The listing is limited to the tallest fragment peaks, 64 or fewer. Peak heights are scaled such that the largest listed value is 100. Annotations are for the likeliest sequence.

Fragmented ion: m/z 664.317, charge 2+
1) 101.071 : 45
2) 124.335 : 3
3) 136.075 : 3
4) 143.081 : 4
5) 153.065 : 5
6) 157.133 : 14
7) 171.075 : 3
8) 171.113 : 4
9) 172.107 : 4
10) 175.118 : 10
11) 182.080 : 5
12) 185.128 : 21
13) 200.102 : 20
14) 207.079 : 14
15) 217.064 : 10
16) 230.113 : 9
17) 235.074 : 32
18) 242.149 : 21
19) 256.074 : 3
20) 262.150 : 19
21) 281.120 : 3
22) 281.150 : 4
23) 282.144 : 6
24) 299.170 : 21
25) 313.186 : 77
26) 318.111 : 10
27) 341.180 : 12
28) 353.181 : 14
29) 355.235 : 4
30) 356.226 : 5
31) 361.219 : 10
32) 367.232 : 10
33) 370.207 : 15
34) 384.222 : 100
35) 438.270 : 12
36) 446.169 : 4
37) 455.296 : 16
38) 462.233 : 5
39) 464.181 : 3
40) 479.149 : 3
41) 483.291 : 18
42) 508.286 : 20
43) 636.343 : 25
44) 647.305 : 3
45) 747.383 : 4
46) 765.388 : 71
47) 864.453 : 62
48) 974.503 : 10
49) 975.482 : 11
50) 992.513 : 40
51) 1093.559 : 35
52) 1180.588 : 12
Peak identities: y1 175.12; y2 262.15; y3 361.22; y4 508.29; y5 636.34; y6 765.39; y7 864.45; y8 992.51; y9 1093.56; y10 1180.59; b2 235.07; b4 464.18; y6-H2O 747.38; y8-H2O 974.50; y8-NH3 975.48; b2-CH4SO 171.08; b2-H2O 217.06; b3-H2O 318.11; b4-H2O 446.17; a2 207.08; int(TQ) 230.11; int(QFVS) 462.23; Imm-Q 101.07
Rank 1: M[Oxidation]STQVEQFVSR (confidence 99%)
Formula: C55H90N16O20S
Calculated monoisotopic mass: 1326.6238 Da
Backbone bonds with an ion: 10 of 10
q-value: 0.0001
Order not shown by the fragments: none

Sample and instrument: Enzymatic digestion was performed using trypsin. Instrument used: Q Exactive Plus.